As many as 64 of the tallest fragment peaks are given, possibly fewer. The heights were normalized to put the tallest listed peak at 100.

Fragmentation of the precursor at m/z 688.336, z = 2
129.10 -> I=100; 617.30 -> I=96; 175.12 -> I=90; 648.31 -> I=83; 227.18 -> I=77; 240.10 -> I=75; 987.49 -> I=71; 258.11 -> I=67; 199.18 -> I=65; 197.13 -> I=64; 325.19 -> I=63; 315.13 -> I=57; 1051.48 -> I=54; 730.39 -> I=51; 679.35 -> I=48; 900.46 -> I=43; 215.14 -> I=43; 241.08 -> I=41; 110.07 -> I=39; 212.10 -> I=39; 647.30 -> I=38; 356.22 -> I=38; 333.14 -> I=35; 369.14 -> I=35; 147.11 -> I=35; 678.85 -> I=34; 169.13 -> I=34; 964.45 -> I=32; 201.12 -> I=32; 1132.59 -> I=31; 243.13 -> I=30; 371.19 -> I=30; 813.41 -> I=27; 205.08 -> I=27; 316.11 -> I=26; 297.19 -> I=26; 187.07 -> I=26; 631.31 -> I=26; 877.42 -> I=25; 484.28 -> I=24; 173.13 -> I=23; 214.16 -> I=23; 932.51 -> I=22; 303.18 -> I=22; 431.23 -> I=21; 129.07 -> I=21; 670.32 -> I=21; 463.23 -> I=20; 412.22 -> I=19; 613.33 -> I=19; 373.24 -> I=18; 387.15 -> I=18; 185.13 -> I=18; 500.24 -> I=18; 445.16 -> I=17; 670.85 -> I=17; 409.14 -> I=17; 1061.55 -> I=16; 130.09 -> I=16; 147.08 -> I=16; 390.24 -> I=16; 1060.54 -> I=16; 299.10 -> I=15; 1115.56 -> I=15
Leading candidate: (+26.02)-LGQSSM(+15.99)LGEQGAR 90%
PTMs: an acetaldehyde adduct on the N-terminus and oxidation on M6 | Calculated mass: 1374.6562 Da | Matched intensity: 32% | Bonds covered: 8 of 12 | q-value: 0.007 | Protein: Laminin subunit beta-3 (LAMB3, Q13751) | Location: 1092-1104 | Taxon: Homo sapiens | Precursor neutral mass: 1374.657 Da | Order not shown by the fragments: L1-G2, G8-Q10, G11-A12
Fragment matches: 617.30 is y6, 175.12 is y1, 987.49 is y10-CH4SO, 197.13 is b2, 325.19 is b3, 315.13 is internal-GEQ, 1051.48 is y10, 730.39 is y7, 900.46 is y9-CH4SO, 169.13 is a2, 964.45 is y9, 297.19 is a3, 877.42 is y8, 303.18 is y3, 412.22 is b4

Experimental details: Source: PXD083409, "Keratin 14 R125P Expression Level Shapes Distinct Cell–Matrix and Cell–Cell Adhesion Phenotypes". Sampled organism(s): Homo sapiens. Cells grown 72 h, crosslinked with DTBP, lysed in RIPA, cell bodies washed off, adhesion complexes scraped, acetone-precipitated, in-gel trypsin digested; nanoLC-MS/MS (UltiMate 3000, Q Exactive HF, 60 min gradient), Mascot/Scaffold spectral counting. Recorded for this sample: material: integrin adhesion complexes from keratinocytes; time: 72 h culture; extract: DTBP-crosslinked integrin adhesion complex isolation, in-gel trypsin digestion. Proteins were cut into peptides with trypsin. Instrument of acquisition: Q Exactive HF.